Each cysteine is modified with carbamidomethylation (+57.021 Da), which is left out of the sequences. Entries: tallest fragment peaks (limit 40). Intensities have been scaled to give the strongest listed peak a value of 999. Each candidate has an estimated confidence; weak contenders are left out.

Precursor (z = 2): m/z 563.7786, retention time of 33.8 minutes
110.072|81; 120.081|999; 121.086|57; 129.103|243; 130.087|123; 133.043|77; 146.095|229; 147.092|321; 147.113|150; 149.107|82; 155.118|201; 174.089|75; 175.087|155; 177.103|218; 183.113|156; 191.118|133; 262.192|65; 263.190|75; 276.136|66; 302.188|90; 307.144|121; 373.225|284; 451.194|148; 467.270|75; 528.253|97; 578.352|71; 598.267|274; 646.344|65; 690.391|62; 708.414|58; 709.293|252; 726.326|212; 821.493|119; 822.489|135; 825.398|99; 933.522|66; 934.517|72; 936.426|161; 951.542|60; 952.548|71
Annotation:
147.113 y1
307.144 y2
451.194 y4
598.267 y5
726.326 y6
825.398 y7
528.253 y9^2
129.103 y1-H2O
130.087 y1-NH3
709.293 y6-NH3
191.118 a2
155.118 int T(-h2o)V-CO
183.113 int T(-h2o)V
276.136 int QF
120.081 imm. F
133.043 imm. C(cam)
121.086 imm. F 13C
Potential peptides:
1) AFT(-h2o)VQFGSCK [very likely]
PTMs: dehydration on T3
Chemical formula: C51H75N13O14S
Calculated monoisotopic mass: 1125.5277 Da
Precursor error: +13.2 ppm
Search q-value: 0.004
Protein match: Photosystem I reaction center subunit N, chloroplastic (PSAN, P49107)
Position in protein: 118-127
Taxon: Arabidopsis thaliana
Measured neutral mass: 1125.543 Da

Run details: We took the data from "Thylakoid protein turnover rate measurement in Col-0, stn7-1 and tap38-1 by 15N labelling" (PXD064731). The sample was obtained from Arabidopsis thaliana. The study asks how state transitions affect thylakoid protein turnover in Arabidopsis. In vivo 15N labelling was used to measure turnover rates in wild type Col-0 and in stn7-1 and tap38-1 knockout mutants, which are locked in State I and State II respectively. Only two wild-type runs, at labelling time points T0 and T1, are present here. Thylakoid proteins reduced (TCEP), alkylated (iodoacetamide), trypsin in-solution digest, C18 desalting; nano-LC (Ultimate 3000, PepMap C18) on Orbitrap Exploris 240 with a long acetonitrile gradient; 15N metabolic labelling for turnover. Conditions of this sample: strain: Col-0; genotype: wild type; treatment: 15N metabolic labelling. Protease used: trypsin. The mass spectrometer used was Orbitrap Exploris 240, with HCD as the fragmentation method.